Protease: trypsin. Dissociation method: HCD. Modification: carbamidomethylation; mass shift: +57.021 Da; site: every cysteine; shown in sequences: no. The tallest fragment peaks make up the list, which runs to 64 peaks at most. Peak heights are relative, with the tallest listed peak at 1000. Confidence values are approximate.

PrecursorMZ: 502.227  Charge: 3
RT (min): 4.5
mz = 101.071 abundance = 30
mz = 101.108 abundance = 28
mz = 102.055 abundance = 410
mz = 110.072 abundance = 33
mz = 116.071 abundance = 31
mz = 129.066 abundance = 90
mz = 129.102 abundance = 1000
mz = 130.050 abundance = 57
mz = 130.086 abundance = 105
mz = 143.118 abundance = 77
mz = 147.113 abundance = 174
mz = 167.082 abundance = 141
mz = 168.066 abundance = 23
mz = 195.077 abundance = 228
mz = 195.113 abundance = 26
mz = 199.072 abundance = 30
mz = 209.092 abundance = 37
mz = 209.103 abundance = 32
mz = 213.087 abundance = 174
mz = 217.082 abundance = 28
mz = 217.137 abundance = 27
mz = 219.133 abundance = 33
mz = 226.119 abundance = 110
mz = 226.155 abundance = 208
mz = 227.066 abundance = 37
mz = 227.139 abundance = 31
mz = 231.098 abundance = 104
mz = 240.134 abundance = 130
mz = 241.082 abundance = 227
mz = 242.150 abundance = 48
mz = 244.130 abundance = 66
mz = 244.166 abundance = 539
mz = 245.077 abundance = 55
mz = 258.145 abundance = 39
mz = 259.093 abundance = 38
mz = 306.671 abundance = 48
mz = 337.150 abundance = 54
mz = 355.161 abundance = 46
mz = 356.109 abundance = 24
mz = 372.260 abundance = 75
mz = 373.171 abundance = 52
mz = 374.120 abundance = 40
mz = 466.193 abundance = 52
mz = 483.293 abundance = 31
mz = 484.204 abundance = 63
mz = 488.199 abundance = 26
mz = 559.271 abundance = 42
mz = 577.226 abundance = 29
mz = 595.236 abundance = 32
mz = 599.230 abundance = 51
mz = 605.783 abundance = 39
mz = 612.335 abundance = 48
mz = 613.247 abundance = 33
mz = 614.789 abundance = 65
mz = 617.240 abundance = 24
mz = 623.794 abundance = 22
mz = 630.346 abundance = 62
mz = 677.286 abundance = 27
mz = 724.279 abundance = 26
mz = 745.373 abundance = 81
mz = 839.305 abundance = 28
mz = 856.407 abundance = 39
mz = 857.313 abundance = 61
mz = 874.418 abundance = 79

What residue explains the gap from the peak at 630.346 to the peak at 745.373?
The gap amounts to 115.027; the matching residue is aspartate (D) at residue mass 115.027.

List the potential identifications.
EEEDKEDEEKPK (99%)

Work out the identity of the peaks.
101.108: imm(K), 102.055: a1, 129.102: y1-H2O, 130.086: y1-NH3, 147.113: y1, 217.082: int(ED-CO), 226.155: y2-H2O, 227.066: int(ED-H2O), 227.139: y2-NH3, 231.098: a2, 240.134: int(KE-H2O), 241.082: b2-H2O, 242.150: y4-H2O++, 244.130: int(DK), 244.166: y2, 245.077: int(ED), 258.145: int(KE), 259.093: b2, 306.671: y5-H2O++, 355.161: int(EDK-H2O), 356.109: int(EED-H2O), 372.260: y3, 373.171: int(EDK), 374.120: int(EED), 483.293: y4-H2O, 488.199: int(DKED), 559.271: y9++, 612.335: y5-H2O, 613.247: b5-H2O, 614.789: y10-H2O++, 623.794: y10++, 630.346: y5, 745.373: y6, 856.407: y7-H2O, 857.313: b7-H2O, 874.418: y7

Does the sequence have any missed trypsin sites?
Count: 1. Location: after K5.

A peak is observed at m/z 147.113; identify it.
The ion observed at m/z 147.113 is y1. It represents the last residue (K), charge 1+.